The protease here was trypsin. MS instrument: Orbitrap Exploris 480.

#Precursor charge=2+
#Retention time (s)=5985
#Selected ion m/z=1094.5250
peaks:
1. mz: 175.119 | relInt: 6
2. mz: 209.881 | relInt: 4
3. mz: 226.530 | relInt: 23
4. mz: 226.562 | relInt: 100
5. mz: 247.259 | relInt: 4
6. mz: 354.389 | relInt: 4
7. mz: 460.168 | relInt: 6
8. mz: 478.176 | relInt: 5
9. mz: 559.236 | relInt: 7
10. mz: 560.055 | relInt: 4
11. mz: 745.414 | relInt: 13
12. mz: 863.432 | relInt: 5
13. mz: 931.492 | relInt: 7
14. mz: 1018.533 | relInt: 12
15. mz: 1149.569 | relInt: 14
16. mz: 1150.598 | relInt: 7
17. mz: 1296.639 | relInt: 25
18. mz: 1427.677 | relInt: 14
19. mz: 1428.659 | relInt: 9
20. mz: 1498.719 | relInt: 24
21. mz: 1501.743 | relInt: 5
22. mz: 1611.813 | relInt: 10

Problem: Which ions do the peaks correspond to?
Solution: 175.119 (y1), 745.414 (y7), 931.492 (y8), 1018.533 (y9), 1149.569 (y10), 1296.639 (y11), 1427.677 (y12), 1498.719 (y13), 1611.813 (y14), 478.176 (b5), 460.168 (b5-H2O), 559.236 (b6-H2O)

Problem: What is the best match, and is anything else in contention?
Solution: TSSSDVIAMFMSWGGTLIER
How sure: 99%

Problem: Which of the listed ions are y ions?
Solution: y1, y7, y8, y9, y10, y11, y12, y13 and y14.

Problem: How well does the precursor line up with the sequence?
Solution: The mass error is +0.6 ppm, as the calculated m/z is 1094.5243.

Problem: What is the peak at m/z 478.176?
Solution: The ion observed at m/z 478.176 is b5. It represents the first 5 residues (TSSSD), charge 1+.

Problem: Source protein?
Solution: ABC transporter substrate-binding protein (NA23_09000, A0AAI8GDQ4), residues 53 to 72.